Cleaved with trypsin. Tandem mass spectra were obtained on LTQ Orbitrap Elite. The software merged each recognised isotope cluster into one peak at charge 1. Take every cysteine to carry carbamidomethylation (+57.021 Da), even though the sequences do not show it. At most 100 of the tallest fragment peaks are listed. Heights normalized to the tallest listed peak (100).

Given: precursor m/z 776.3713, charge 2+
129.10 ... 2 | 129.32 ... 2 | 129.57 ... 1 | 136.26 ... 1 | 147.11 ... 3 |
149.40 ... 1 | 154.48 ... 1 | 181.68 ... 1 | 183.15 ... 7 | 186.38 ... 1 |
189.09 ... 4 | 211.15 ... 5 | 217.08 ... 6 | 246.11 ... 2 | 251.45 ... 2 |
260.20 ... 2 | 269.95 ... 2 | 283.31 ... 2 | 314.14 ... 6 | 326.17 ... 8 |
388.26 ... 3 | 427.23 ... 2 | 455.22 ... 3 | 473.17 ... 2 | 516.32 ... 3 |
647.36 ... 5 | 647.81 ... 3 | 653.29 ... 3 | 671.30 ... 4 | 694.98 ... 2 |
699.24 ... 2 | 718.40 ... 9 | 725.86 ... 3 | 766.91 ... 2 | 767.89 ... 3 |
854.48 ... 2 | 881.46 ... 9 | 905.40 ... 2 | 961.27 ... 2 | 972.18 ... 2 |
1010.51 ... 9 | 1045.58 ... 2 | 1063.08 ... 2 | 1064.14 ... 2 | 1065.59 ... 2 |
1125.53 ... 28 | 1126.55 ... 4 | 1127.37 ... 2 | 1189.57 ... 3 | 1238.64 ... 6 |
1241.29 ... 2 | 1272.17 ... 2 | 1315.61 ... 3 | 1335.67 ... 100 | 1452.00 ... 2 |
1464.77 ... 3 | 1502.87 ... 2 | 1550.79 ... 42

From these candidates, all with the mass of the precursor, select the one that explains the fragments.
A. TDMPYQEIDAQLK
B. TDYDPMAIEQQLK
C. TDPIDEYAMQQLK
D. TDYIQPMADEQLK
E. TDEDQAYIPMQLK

TDPIDEYAMQQLK, candidate C. Matched b and y ions: 6 for A, 7 for B, 16 for C, 6 for D and 6 for E.

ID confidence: confident
Assigned peaks: 147.11: y1 | 260.20: y2 | 388.26: y3 | 516.32: y4 | 647.36: y5 | 718.40: y6 | 881.46: y7 | 1010.51: y8 | 1125.53: y9 | 1238.64: y10 | 1335.67: y11 | 725.86: y12 2+ | 217.08: b2 | 314.14: b3 | 427.23: b4 | 671.30: b6 | 905.40: b8 | 129.10: y1-H2O | 653.29: b6-H2O | 189.09: a2 | 183.15: internal PI-CO | 211.15: internal PI | 326.17: internal DPI | 455.22: internal PIDE